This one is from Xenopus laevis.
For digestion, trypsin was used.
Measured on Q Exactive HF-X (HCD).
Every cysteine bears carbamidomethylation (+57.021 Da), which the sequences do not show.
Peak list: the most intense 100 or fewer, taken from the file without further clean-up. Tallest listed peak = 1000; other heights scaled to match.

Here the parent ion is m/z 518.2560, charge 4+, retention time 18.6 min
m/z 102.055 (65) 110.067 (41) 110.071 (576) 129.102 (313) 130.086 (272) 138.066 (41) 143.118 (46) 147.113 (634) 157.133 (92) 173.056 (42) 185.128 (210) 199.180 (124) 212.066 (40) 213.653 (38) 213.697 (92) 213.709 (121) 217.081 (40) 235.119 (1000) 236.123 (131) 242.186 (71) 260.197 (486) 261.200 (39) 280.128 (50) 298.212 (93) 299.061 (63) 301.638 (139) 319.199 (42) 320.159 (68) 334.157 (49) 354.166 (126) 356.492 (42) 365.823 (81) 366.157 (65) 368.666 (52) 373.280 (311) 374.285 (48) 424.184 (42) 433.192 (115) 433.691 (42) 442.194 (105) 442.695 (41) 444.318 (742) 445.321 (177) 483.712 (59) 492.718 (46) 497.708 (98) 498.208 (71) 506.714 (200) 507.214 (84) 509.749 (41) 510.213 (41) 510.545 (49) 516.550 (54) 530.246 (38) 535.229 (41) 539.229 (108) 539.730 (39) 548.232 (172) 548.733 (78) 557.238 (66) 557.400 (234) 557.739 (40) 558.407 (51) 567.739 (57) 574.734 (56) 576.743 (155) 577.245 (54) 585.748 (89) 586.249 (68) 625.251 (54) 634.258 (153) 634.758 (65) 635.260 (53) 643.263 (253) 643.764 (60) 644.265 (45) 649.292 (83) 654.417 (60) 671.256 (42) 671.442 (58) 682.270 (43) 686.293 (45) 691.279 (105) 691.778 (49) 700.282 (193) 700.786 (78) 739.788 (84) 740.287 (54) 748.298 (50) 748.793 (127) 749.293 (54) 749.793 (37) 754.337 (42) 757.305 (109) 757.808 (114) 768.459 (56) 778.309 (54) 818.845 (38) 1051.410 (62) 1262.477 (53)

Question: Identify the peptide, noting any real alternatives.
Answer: HPHTGHSEETGDNNLALLK (confidence 99%)

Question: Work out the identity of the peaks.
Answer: immonium E = 102.055, immonium H = 110.071, y1-H2O = 129.102, y1-NH3 = 130.086, y1 = 147.113, int LA-CO = 157.133, int GD = 173.056, int LA = 185.128, int SE = 217.081, b2 = 235.119, b2 isotope = 236.123, y2-H2O = 242.186, y2 = 260.197, y2 isotope = 261.200, int LAL = 298.212, b6++ = 334.157, b3-H2O = 354.166, b7-H2O++ = 368.666, y3 = 373.280, y3 isotope = 374.285, b8-H2O++ = 433.192, b8-H2O++ isotope = 433.691, b8++ = 442.194, b8++ isotope = 442.695, y4 = 444.318, y4 isotope = 445.321, b9-H2O++ = 497.708, b9-H2O++ isotope = 498.208, b9++ = 506.714, b9++ isotope = 507.214, b5 = 530.246, b10-H2O++ = 548.232, b10-H2O++ isotope = 548.733, b10++ = 557.238, y5 = 557.400, b10++ isotope = 557.739, y5 isotope = 558.407, b11-H2O++ = 576.743, b11-H2O++ isotope = 577.245, b11++ = 585.748, b11++ isotope = 586.249, b12-H2O++ = 634.258, b12-H2O++ isotope = 634.758, b12-H2O++ 2nd isotope = 635.260, b12++ = 643.263, b12++ isotope = 643.764, b12++ 2nd isotope = 644.265, b6-H2O = 649.292, y6-NH3 = 654.417, y6 = 671.442, b13-H2O++ = 691.279, b13-H2O++ isotope = 691.778, b13++ = 700.282, b13++ isotope = 700.786, b14-H2O++ = 748.298, b14-NH3++ = 748.793, b14-NH3++ isotope = 749.293, b14-NH3++ 2nd isotope = 749.793, b7 = 754.337, b14++ = 757.305, b14++ isotope = 757.808, y7-NH3 = 768.459